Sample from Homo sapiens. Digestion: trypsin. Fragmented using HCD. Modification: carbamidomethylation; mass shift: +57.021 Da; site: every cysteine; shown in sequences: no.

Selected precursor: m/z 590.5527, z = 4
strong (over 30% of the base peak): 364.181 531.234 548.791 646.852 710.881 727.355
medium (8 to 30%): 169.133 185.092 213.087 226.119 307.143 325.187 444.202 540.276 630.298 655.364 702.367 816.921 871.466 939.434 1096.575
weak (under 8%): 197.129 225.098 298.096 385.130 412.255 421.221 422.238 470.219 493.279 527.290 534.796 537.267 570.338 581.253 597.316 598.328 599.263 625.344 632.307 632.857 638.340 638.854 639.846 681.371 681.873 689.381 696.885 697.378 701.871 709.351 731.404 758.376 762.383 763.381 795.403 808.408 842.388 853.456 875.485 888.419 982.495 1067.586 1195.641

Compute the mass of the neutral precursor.
M = (m/z − 1.00728) × 4 = 2358.182 Da.

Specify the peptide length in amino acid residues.
The peptide is 20 residues long.

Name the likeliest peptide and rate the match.
[Carbamyl]-VESRDKLPQPVQPDPVSHCK [0.99]

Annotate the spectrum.
307.143,y2
444.202,y3
531.234,y4
630.298,y5
727.355,y6
364.181,y6++
842.388,y7
939.434,y8
470.219,y8++
632.307,y11++
758.376,b6
871.466,b7
1096.575,b9
548.791,b9++
597.316,b10++
646.852,b11++
710.881,b12++
816.921,b14++
709.351,y6-H2O
853.456,b7-H2O
540.276,b9-NH3++
638.340,b11-NH3++
701.871,b12-H2O++
702.367,b12-NH3++
808.408,b14-NH3++
169.133,PV-CO internal
185.092,PD-CO internal
197.129,PV internal
213.087,PD internal
225.098,SH internal
226.119,PQ internal
298.096,HC internal
325.187,QPV internal
385.130,SHC internal
421.221,PVSH internal
422.238,PQPV internal
537.267,PVQPD internal
581.253,PVSHC internal

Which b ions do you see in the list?
b6, b7, b9, b10, b11, b12 and b14.

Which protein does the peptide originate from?
Integrin beta-1 (ITGB1, P05556), residues 673 to 692.

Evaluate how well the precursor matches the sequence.
Theoretical m/z = 590.5510, thus error = +2.8 ppm.